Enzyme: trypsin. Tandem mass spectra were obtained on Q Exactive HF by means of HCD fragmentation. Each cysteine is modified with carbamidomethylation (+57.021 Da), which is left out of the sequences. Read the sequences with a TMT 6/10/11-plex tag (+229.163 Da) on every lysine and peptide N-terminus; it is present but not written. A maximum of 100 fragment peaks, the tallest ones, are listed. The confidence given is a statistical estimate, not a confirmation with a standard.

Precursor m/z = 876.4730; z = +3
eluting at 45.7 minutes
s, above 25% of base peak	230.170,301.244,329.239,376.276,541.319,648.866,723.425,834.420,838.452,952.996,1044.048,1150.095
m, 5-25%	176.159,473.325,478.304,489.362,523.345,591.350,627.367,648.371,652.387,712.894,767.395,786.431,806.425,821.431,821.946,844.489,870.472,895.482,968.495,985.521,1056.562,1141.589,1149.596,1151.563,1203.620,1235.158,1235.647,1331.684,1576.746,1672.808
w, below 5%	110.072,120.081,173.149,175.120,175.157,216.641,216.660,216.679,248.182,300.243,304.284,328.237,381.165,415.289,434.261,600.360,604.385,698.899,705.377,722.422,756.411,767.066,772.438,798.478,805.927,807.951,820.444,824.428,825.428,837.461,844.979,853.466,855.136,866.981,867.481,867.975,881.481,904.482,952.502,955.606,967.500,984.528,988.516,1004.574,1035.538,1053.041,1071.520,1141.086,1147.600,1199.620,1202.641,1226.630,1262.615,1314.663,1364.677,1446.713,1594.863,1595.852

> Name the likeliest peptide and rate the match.
VPDGKPENEFAFN[Deamidated]AEFK
Match confidence: 99%

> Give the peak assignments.
120.081 [Imm-F], 230.170 [cleaved tag], 301.244 [a1+], 329.239 [b1+], 376.276 [y1+], 415.289 [int GK], 478.304 [b5++], 523.345 [y2+], 541.319 [b3+], 591.350 [b7++], 627.367 [int PDGK], 648.371 [b8++], 652.387 [y3+], 712.894 [b9++], 723.425 [y4+], 767.066 [y16+++], 767.395 [y16+++ M+1], 786.431 [b10++], 820.444 [y5-H2O+], 821.431 [y5-NH3+], 821.946 [b11++], 838.452 [y5+], 853.466 [int PDGKPE], 870.472 [parent-H2O+++], 895.482 [b12++], 952.996 [b13++], 955.606 [b5+], 968.495 [y6-NH3+], 985.521 [y6+], 988.516 [b14++], 1035.538 [y14-NH3++], 1044.048 [y14++], 1053.041 [b15++], 1056.562 [y7+], 1141.086 [y16-H2O++], 1141.589 [y16-H2O++ M+1], 1150.095 [y16++], 1203.620 [y8+], 1314.663 [y9-H2O+], 1446.713 [y10+], 1672.808 [y12+]